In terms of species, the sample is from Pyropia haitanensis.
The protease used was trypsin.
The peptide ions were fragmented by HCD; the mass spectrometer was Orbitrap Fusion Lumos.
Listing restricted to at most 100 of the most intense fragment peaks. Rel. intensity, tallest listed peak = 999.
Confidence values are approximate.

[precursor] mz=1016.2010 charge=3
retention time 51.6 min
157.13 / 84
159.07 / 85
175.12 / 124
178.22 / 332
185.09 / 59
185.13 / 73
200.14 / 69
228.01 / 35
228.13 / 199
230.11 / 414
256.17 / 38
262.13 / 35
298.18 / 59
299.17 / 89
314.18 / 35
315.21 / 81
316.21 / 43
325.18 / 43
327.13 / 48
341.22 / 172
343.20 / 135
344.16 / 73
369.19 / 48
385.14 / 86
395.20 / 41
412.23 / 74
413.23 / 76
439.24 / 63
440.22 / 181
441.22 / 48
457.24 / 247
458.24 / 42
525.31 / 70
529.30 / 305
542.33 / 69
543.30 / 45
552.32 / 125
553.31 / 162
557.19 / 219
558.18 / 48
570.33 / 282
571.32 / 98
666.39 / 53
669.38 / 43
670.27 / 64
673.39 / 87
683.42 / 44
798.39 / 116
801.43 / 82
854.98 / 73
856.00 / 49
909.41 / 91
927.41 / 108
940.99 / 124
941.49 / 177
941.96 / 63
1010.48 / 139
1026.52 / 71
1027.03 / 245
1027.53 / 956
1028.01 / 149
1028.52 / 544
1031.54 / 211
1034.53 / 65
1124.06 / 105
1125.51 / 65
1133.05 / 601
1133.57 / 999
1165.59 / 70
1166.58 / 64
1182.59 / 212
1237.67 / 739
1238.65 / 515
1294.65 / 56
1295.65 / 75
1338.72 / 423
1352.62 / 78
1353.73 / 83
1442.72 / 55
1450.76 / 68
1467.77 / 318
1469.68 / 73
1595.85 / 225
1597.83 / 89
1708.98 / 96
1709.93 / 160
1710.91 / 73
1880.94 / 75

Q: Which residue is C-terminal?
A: Arginine (R).

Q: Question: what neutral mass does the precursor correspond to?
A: It comes to 3045.581 Da, via (m/z − 1.00728) × 3.

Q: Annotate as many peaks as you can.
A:
157.13	int(AI-CO)
159.07	b2
175.12	y1
185.13	int(AI)
200.14	int(IN-CO)
228.13	int(IN)
230.11	b3
256.17	int(AAI)
299.17	int(AIN)
315.21	a4
325.18	b4-H2O
341.22	int(INI)
343.20	b4
385.14	int(PDGD)
413.23	y3
439.24	b5-H2O
440.22	b5-NH3
457.24	b5
542.33	a6
552.32	b6-H2O
553.31	b6-NH3
557.19	int(PDGDGD)
570.33	b6
666.39	b7-NH3
673.39	y5
683.42	b7
801.43	y6
854.98	y14 2+
940.99	y16 2+
941.49	y16 2+ isotope
1027.03	y18 2+
1027.53	y8
1124.06	y20-H2O 2+
1133.05	y20 2+
1182.59	y21 2+
1237.67	y10
1338.72	y11
1450.76	y12-NH3
1467.77	y12
1595.85	y13

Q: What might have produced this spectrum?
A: SAAINIIVPDGDGDIKETPIPEQFLTHR
P(correct): 0.99

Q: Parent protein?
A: Uncharacterized protein (I4F81_000051, A0ACC3BIS4, Pyropia yezoensis), residues 204 to 231.

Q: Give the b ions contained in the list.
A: b2, b3, b4, b5, b6 and b7.